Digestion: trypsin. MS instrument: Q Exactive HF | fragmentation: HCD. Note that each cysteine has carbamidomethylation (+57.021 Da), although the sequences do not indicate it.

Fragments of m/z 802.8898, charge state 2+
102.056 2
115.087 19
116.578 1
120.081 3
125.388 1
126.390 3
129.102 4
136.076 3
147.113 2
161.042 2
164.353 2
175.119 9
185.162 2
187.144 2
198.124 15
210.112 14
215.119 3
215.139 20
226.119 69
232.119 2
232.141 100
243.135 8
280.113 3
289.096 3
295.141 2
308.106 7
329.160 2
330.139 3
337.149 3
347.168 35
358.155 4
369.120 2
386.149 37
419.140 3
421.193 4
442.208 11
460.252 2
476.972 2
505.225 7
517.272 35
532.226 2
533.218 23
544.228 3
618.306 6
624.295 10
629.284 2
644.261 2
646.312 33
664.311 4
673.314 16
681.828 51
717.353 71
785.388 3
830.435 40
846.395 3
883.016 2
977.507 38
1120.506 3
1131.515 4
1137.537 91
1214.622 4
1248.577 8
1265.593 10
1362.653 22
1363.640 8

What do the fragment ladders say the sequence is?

At charge 2+, a precursor m/z of 802.8898 gives a neutral mass of 1603.765 Da.

y ions read from the C-terminal end; the starting point is water plus a proton (19.018):
y1 175.119: +156.101 = R
y2 232.141: +57.022 = G
y3 347.168: +115.027 = D
y4 460.252: +113.084 = L/I
y5 517.272: +57.020 = G
y6 646.312: +129.040 = E
y7 717.353: +71.041 = A
y8 830.435: +113.082 = L/I
y9 977.507: +147.072 = F
y10 1137.537: +160.030 = C(+57.02)
y11 1265.593: +128.056 = Q
y12 1362.653: +97.060 = P
Last y -> MH+ (whole peptide): 242.12 = a gap consistent with E + L/I, or K + N, or N + Q

Reading, N- to C-terminus: [242.12]PQCFLAEGLDGR (unresolved stretches are given as masses). I and L are not distinguished.

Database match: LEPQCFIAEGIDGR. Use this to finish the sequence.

Gap 242.12 -> LE (242.127)
The whole peptide comes to 1603.766 Da, against 1603.765 measured.

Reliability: almost certain, 99%
Identified fragments: 175.119 -> y1, 232.141 -> y2, 347.168 -> y3, 460.252 -> y4, 517.272 -> y5, 646.312 -> y6, 717.353 -> y7, 830.435 -> y8, 977.507 -> y9, 1137.537 -> y10, 1265.593 -> y11, 1362.653 -> y12, 681.828 -> y12^2+, 243.135 -> b2, 329.160 -> y3-H2O, 330.139 -> y3-NH3, 629.284 -> y6-NH3, 1120.506 -> y10-NH3, 1248.577 -> y11-NH3, 624.295 -> y11-H2O^2+, 673.314 -> y12-NH3^2+, 215.139 -> a2, 198.124 -> internal-PQ-CO, 226.119 -> internal-PQ, 280.113 -> internal-CF-CO, 289.096 -> internal-QC, 308.106 -> internal-CF, 386.149 -> internal-PQC, 421.193 -> internal-CFI, 533.218 -> internal-PQCF, 102.056 -> imm. E, 120.081 -> imm. F